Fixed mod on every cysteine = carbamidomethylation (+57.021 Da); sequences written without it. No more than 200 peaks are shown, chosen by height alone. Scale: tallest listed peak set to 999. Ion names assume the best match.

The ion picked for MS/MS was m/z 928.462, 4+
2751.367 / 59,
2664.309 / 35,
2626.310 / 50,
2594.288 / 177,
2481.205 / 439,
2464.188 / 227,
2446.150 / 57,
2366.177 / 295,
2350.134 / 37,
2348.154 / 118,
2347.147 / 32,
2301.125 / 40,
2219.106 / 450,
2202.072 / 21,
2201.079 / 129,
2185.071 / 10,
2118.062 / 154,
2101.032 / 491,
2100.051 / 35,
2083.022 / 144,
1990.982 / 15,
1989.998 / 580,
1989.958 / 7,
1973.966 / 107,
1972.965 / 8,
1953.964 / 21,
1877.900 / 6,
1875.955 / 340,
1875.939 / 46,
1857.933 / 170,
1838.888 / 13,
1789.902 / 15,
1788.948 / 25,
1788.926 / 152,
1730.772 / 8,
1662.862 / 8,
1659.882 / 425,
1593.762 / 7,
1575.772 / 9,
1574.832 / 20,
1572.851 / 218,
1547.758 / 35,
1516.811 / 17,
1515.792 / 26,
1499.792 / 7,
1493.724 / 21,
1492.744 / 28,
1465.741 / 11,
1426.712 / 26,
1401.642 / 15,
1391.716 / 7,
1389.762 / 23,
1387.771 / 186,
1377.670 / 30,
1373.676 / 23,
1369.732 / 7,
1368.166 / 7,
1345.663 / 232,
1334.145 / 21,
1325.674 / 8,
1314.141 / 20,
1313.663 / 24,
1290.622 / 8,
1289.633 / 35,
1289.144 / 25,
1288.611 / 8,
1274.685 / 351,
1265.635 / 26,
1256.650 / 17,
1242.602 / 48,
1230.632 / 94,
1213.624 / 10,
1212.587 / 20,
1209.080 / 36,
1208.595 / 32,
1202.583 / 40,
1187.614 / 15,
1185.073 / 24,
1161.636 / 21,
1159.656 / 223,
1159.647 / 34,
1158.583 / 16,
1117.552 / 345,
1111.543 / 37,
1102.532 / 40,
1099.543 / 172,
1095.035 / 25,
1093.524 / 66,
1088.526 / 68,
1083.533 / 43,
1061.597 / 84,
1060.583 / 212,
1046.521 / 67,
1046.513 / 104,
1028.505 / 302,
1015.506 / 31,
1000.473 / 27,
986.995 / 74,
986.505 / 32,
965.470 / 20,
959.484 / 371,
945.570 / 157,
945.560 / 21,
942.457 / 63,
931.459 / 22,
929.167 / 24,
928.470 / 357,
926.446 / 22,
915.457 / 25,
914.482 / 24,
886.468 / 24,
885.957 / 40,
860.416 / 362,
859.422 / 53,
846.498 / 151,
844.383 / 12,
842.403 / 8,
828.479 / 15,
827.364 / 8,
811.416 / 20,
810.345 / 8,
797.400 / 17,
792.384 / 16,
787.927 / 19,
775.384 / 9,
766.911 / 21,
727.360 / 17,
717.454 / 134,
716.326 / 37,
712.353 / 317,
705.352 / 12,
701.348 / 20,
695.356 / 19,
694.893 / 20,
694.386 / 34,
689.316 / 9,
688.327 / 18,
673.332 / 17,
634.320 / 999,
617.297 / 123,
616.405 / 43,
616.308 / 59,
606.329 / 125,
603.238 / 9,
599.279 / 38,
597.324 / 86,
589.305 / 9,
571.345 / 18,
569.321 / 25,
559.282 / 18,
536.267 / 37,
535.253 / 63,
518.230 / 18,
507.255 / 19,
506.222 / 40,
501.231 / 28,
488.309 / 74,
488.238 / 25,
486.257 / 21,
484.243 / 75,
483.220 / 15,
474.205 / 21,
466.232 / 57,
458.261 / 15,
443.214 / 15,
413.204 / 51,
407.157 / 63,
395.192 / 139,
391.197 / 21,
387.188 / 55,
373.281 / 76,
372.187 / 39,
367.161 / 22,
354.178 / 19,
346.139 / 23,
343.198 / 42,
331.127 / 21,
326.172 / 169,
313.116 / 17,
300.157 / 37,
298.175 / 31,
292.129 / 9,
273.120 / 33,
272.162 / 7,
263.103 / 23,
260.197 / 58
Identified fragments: y(2) +LK at 260.197; y(3) +L at 373.281; y(4) +D at 488.309; y(5) +K at 616.405; y(6) +T at 717.454; y(7) +E at 846.498; y(8) +V at 945.570; y(9) +D at 1060.583; y(10) +V at 1159.656; y(11) +D at 1274.685; y(12) +L at 1387.771; y(12)^2 at 694.386; y(14) +GQ at 1572.851; y(15) +S at 1659.882; y(16) +E at 1788.926; y(17) +S at 1875.955; y(18) +N at 1989.998; y(19) +Q at 2118.062; y(20) +T at 2219.106; y(21) +F at 2366.177; y(22) +D at 2481.205; y(23) +L at 2594.288; b(3) +KDQ at 372.187; b(4) +Y at 535.253; b(5) +V at 634.320; b(7) +PE at 860.416; b(8) +V at 959.484; b(9) +S at 1046.513; b(10) +A at 1117.552; b(10)^2 at 559.282; b(11) +L at 1230.632; b(12) +D at 1345.663; b(12)^2 at 673.332; b(13) +F at 1492.744; b(14)^2 +T at 797.400; y(7)-18 at 828.479; y(16)-18^2 at 885.957; y(17)-18 at 1857.933; y(18)-17 at 1972.965; y(18)-18^2 at 986.505; y(18)-17^2 at 986.995; y(19)-18 at 2100.051; y(19)-17 at 2101.032; y(20)-18 at 2201.079; y(21)-18 at 2348.154; y(22)-17 at 2464.188; y(23)-17^2 at 1289.144; y(25)-17^2 at 1368.166; b(3)-18 at 354.178; b(4)-17 at 518.230; b(5)-18 at 616.308; b(5)-17 at 617.297; b(7)-18 at 842.403; b(8)-17 at 942.457; b(9)-18 at 1028.505; b(10)-18 at 1099.543; b(14)-18 at 1575.772; a(4) at 507.255; a(5) at 606.329; int. DF at 263.103; int. SAL at 272.162; int. SGQ at 273.120; int. QY at 292.129; int. ALD at 300.157; int. NSE-18 at 313.116; int. VPE at 326.172; int. NSE at 331.127; int. EVSA at 387.188; int. QYV at 391.197; int. DQY at 407.157; int. PEVS at 413.204; int. LDVD at 443.214; int. VETK at 458.261; int. PEVSA at 484.243; int. DQYV at 506.222; int. PEVSAL at 597.324; y(12)^2 13C at 694.893; y(20)-18 13C at 2202.072
Proposed peptide: KDQYVPEVSALDFTQNSESGQLDVDVETKDLLK, 99%
Modifications: none
Theoretical neutral mass: 3709.8210 Da
Bonds covered: 27 of 32
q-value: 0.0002
Source protein: 40S ribosomal protein S17 (BJF96_g8573, A0A2J8BTM0)
Measured neutral mass: 3709.819 Da
Stretches of unproven order: K1-Q3, P6-E7, G20-Q21, L32-K33

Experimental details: Species of origin: Verticillium dahliae JR2. Recorded for this sample: strain: JR2; material: mycelium; medium: simulated xylem medium; time: 2 days; extract: GFP pull-down eluate. Digestion was done with trypsin. Mass spectrometer used: Q Exactive HF. Fragment peaks have been charge-reduced to 1+ wherever their charge could be determined.